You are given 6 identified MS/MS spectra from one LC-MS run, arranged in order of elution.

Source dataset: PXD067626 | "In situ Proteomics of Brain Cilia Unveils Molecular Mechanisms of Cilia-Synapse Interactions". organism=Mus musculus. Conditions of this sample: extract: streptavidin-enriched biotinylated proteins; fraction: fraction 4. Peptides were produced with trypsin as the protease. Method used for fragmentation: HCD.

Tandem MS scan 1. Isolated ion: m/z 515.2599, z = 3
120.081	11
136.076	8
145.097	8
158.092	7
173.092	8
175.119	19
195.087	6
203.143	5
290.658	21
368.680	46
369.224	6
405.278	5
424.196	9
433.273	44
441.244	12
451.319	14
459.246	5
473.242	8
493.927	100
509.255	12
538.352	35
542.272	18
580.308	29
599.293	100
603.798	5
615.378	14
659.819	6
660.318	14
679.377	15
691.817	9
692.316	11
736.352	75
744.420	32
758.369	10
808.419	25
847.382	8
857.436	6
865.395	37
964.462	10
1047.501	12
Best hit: (+304.21)-QM(+15.99)VEHGGFYR
Confidence in the match: 99%
Molecular formula: C62[13C]7H103N17[15N]2O19S; Monoisotopic mass: 1542.7574 Da; Error: +0.3 ppm; Bond coverage: 8 of 9; Taxon: Mus musculus
Peaks accounted for:
493.927 parent-64^3
599.293 y5
736.352 y6
368.680 y6^2
433.273 b1
865.395 y7
744.420 b4-64
580.308 b2
808.419 b4
175.119 y1
542.272 y4
679.377 b3
615.378 b3-64
509.255 parent-18^3
1047.501 y9-64
120.081 immonium F
964.462 y8
424.196 y7-18^2
473.242 b5^2
136.076 immonium Y
847.382 y7-18
158.092 y1-17
195.087 internal-HG
603.798 b8^2
405.278 a1

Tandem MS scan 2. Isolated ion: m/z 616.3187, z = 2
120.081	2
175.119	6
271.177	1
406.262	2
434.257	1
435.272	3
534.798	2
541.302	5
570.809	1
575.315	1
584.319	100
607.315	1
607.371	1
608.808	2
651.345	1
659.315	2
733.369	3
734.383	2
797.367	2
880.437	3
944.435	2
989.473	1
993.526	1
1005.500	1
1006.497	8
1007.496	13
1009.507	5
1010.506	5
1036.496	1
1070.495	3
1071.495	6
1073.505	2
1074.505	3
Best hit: (+304.21)-EM(+15.99)SEFIR
Confidence in the match: 90%
Molecular formula: C47[13C]7H87N11[15N]2O17S; Monoisotopic mass: 1230.6239 Da; Error: -0.9 ppm; Bond coverage: 5 of 6
Peaks accounted for:
584.319 parent-64^2
175.119 y1
880.437 b5-64
733.369 b4-64
435.272 y3
120.081 immonium F
944.435 b5
797.367 b4
734.383 y6-64
406.262 a1
434.257 b1
993.526 b6-64
271.177 y2-17
607.315 parent-18^2
651.345 y5

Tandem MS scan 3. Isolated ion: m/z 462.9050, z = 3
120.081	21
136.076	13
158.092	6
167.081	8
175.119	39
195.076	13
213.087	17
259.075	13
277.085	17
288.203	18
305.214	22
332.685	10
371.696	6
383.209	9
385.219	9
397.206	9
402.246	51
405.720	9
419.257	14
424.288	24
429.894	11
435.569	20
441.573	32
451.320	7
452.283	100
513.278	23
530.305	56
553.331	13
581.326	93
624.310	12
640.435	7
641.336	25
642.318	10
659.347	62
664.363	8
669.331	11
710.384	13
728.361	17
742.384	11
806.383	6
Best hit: (+304.21)-FEM(+15.99)EQNLR
Confidence in the match: 99%
Molecular formula: C53[13C]7H96N14[15N]2O19S; Monoisotopic mass: 1385.6934 Da; Error: -0.2 ppm; Bond coverage: 7 of 7; Taxon: Homo sapiens
Peaks accounted for:
452.283 b1
581.326 b2
659.347 y5
530.305 y4
402.246 y3
175.119 y1
441.573 parent-64^3
641.336 y5-18
424.288 a1
513.278 y4-17
305.214 tag ion
120.081 immonium F
288.203 y2
277.085 internal-EM(+15.99)
728.361 b3
259.075 internal-EM(+15.99)-18
553.331 a2
742.384 y6-64
642.318 y5-17
385.219 y3-17
664.363 b3-64
806.383 y6
158.092 y1-17

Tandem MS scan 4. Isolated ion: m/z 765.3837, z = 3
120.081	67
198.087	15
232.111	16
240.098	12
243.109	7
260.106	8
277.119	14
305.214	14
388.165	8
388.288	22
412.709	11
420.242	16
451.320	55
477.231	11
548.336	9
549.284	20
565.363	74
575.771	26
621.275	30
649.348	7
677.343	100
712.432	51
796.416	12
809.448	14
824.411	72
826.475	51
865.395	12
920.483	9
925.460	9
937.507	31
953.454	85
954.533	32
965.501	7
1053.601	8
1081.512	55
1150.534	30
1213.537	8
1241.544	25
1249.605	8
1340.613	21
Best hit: (+304.21)-DEQFEQC(+57.02)VQNFNK(+304.21)
Confidence in the match: 99%
Molecular formula: C87[13C]14H154N22[15N]4O32S; Monoisotopic mass: 2293.1294 Da; Error: -0.1 ppm; Bond coverage: 12 of 12; Taxon: Mus musculus
Peaks accounted for:
677.343 b3
953.454 b5
565.363 y2
824.411 b4
120.081 immonium F
451.320 y1
1081.512 b6
712.432 y3
826.475 y4
954.533 y5
937.507 y5-17
1241.544 b7
1340.613 b8
549.284 b2
420.242 b1
232.111 internal-C(+57.02)V-28
305.214 tag ion
277.119 internal-FE
809.448 y4-17
796.416 a4
925.460 a5
548.336 y2-17
260.106 internal-C(+57.02)V
1053.601 y6
388.165 internal-QC(+57.02)V
243.109 internal-QN
649.348 a3

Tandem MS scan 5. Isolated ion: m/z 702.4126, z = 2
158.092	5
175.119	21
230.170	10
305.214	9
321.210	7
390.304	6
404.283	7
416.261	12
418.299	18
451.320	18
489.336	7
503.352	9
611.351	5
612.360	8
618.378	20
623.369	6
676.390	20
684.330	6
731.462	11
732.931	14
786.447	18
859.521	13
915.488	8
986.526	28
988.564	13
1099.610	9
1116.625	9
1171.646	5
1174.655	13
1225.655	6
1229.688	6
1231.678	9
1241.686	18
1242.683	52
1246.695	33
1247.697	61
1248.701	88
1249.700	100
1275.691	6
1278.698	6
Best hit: (+304.21)-LAELQEQLR
Confidence in the match: 99%
Molecular formula: C55[13C]7H107N15[15N]2O19; Monoisotopic mass: 1402.8105 Da; Error: +0.1 ppm; Bond coverage: 8 of 8; Taxon: Mus musculus
Peaks accounted for:
986.526 y8
175.119 y1
618.378 b3
786.447 y6
418.299 b1
859.521 b5
988.564 b6
416.261 y3
731.462 b4
305.214 tag ion
1116.625 b7
915.488 y7
489.336 b2
390.304 a1
158.092 y1-17

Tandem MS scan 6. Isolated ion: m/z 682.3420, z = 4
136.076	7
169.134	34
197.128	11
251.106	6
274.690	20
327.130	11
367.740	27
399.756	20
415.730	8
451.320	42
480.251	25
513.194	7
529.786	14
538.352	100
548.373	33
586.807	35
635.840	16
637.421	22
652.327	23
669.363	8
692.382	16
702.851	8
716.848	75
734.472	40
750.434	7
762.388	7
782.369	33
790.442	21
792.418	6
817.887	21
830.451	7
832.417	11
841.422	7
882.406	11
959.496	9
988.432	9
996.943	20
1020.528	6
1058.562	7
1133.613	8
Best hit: (+304.21)-AVSMHEVNMEMAENDPVSK(+304.21)
Confidence in the match: 99%
Molecular formula: C102[13C]14H190N26[15N]4O38S3; Monoisotopic mass: 2725.3371 Da; Error: +0.7 ppm; Bond coverage: 13 of 18
Peaks accounted for:
538.352 y2
716.848 b10^2
451.320 y1
734.472 y4
586.807 b8^2
169.134 internal-PV-28
782.369 b11^2
367.740 y4^2
480.251 b6^2
652.327 b9^2
637.421 y3
817.887 b12^2
996.943 b15^2
529.786 b7^2
882.406 b13^2
327.130 internal-NDP
197.128 internal-PV
959.496 b6
988.432 b15-17^2
415.730 b5^2
1058.562 b7
830.451 b5